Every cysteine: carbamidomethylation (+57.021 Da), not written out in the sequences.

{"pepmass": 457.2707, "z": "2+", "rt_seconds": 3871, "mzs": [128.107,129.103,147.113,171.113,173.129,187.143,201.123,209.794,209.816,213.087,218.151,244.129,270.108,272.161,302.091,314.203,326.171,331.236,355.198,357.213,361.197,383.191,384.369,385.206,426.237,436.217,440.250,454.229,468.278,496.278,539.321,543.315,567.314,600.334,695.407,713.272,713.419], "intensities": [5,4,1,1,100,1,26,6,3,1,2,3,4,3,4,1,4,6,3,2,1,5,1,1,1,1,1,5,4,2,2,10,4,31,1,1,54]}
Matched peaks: 147.113 [y1 +K] | 218.151 [y2 +A] | 331.236 [y3 +L] | 543.315 [y5 +PD] | 272.161 [y5++] | 600.334 [y6 +G] | 713.419 [y7 +L] | 357.213 [y7++] | 201.123 [b2 +SI] | 314.203 [b3 +L] | 468.278 [b5 +GP] | 129.103 [y1-H2O] | 695.407 [y7-H2O] | 173.129 [a2] | 171.113 [int. LG] | 213.087 [int. PD] | 270.108 [int. GPD] | 326.171 [int. PDL] | 383.191 [int. LGPD]
Candidate: SILGPDLAK
Probability: 0.99
Lower-ranked matches: n/a
PTMs: none | Formula: C41H72N10O13 | Theoretical neutral mass: 912.5280 Da | Error: -1.3 ppm | Matched intensity: 85% | Cleavages seen: 7 of 8 | Observed mass: 912.527 Da | Residues the ladder does not order: S1-I2

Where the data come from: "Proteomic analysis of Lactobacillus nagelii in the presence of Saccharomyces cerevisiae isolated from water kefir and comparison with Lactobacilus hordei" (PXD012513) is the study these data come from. Label-free proteomics of water kefir lactic acid bacteria (Lactobacillus nagelii and Lactobacillus hordei) grown alone or in co-culture with Saccharomyces cerevisiae, to predict metabolic exchange between bacteria and yeast. Cultures were grown in water kefir medium for 10 h in triplicate; this dataset holds a single-culture L. hordei run. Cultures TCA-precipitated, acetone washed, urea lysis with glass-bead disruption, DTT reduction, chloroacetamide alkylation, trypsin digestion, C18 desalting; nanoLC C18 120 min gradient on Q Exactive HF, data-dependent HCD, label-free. Cleaved with trypsin. Run on Q Exactive HF, fragmented with HCD.